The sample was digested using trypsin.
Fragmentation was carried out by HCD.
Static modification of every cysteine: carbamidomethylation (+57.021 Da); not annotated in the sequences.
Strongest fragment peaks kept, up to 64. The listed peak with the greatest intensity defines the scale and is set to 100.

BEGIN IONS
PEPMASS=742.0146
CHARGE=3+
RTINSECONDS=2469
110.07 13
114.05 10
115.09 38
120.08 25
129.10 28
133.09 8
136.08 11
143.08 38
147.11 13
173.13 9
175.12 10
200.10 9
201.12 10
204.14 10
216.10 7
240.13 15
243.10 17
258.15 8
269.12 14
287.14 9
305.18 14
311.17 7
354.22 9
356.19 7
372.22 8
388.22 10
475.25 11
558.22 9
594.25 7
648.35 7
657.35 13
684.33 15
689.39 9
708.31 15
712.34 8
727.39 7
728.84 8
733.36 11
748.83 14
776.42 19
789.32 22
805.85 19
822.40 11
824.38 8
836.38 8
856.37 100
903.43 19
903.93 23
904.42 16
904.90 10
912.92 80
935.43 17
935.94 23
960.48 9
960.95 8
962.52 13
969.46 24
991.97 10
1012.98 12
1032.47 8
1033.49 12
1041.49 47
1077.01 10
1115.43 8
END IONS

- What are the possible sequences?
  AAGSLLTDECRTLQNCETGK (almost certain)

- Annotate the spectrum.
  147.11 (y1+) | 204.14 (y2+) | 305.18 (y3+) | 594.25 (y5+) | 708.31 (y6+) | 805.85 (y13++) | 856.37 (y14++) | 912.92 (y15++) | 969.46 (y16++) | 1012.98 (y17++) | 1041.49 (y18++) | 1077.01 (y19++) | 143.08 (b2+) | 200.10 (b3+) | 287.14 (b4+) | 129.10 (y1-H2O+) | 1032.47 (y9-H2O+) | 960.95 (y16-NH3++) | 269.12 (b4-H2O+) | 115.09 (a2+) | 173.13 (internal SL-CO) | 201.12 (internal SL) | 216.10 (internal AGS) | 240.13 (internal GSL-H2O) | 258.15 (internal GSL)

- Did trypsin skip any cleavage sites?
  No cut occurred after R11, so the count is 1.

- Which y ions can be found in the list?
  y1, y2, y3, y5, y6, y13, y14, y15, y16, y17, y18 and y19.

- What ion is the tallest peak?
  It is y14++ at m/z 856.37: the last 14 residues (TDECRTLQNCETGK), charge 2+.